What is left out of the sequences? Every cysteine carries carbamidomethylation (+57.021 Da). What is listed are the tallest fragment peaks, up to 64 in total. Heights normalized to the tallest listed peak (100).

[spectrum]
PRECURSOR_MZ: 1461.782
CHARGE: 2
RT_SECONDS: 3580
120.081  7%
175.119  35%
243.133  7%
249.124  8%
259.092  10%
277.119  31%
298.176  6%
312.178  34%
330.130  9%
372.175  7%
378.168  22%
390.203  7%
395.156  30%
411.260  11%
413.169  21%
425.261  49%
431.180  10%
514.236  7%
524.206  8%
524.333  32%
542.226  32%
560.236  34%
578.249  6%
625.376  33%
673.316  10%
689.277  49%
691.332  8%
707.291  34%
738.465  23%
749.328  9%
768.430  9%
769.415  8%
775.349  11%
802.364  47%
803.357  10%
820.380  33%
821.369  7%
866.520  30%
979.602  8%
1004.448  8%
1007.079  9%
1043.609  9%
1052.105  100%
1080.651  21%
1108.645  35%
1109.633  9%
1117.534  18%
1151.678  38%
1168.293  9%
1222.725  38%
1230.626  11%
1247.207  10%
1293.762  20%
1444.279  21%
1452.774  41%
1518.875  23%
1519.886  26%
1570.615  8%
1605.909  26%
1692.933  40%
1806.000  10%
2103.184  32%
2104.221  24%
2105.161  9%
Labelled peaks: y1 +R = 175.119; y2 +H = 312.178; y3 +L = 425.261; y4 +V = 524.333; y5 +T = 625.376; y6 +L = 738.465; y7 +Q = 866.520; y8 +L = 979.602; y9 +T = 1080.651; y10 +A = 1151.678; y11 +A = 1222.725; y12 +A = 1293.762; y15 +GPA = 1518.875; y16 +S = 1605.909; y17 +S = 1692.933; y18 +L = 1806.000; y21 +PSL = 2103.184; y21^2 = 1052.105; y22^2 +L = 1108.645; b2 +EE = 259.092; b3 +A = 330.130; b4 +T = 431.180; b5 +F = 578.249; b6 +E = 707.291; b7 +L = 820.380; b9 +PS = 1004.448; b10 +L = 1117.534; b11 +L = 1230.626; b4-H2O = 413.169; b5-H2O = 560.236; b6-H2O = 689.277; b7-H2O = 802.364; precursor-H2O^2 = 1452.774; internal EL = 243.133; internal TF = 249.124; internal FE = 277.119; internal LPS = 298.176; internal TFE = 378.168; internal FEL = 390.203; internal LPSL = 411.260; imm(F) = 120.081; y15 13C = 1519.886
Best match: EEATFELPSLLSSGPAAAATLQLTVLHR
Reliability: secure, 99%
Mods: none | Molecular formula: C130H212N34O42 | Intensity explained: 80% | Bond coverage: 23 of 27 | Source protein: Rab11 family-interacting protein 1 (RAB11FIP1, Q6WKZ4) | Protein's organism: Homo sapiens | Precursor neutral mass: 2921.549 Da

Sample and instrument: The sample originates from Homo sapiens. Cleavage enzyme: trypsin. The fragments were produced by HCD.